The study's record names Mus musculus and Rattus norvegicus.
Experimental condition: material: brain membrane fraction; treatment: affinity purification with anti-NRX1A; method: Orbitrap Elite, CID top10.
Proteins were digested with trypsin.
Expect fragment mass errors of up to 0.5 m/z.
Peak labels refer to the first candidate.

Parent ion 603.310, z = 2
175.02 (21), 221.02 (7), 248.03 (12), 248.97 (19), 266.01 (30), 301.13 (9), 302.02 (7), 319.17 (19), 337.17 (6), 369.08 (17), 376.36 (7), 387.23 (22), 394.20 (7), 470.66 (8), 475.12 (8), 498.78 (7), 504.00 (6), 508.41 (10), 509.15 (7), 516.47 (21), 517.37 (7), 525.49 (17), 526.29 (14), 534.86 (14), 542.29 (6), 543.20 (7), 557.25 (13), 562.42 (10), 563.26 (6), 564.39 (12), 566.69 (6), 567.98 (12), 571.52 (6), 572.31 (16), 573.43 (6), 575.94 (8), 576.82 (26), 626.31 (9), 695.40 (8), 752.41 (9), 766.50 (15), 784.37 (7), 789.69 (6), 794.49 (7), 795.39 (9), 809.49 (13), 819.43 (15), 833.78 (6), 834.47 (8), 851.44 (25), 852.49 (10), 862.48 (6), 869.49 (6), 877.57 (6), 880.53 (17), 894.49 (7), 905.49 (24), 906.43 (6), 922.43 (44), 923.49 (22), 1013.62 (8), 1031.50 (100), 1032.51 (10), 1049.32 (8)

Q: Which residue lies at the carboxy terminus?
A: R, arginine.

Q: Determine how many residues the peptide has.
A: It has 11 residues.

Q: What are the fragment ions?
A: 175.02 y1, 248.03 b2-H2O, 266.01 b2, 319.17 b3-H2O, 337.17 b3, 387.23 y3, 394.20 b4, 470.66 y9^2, 516.47 b10^2, 534.86 y10^2, 543.20 y4, 626.31 y5-H2O, 794.49 y7-H2O, 795.39 y7-NH3, 819.43 b8, 851.44 y8-H2O, 852.49 y8-H2O iso1, 869.49 y8, 922.43 y9-H2O, 1031.50 b10, 1032.51 b10 iso1

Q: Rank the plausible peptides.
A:
1. HQAGPATRPDR, confident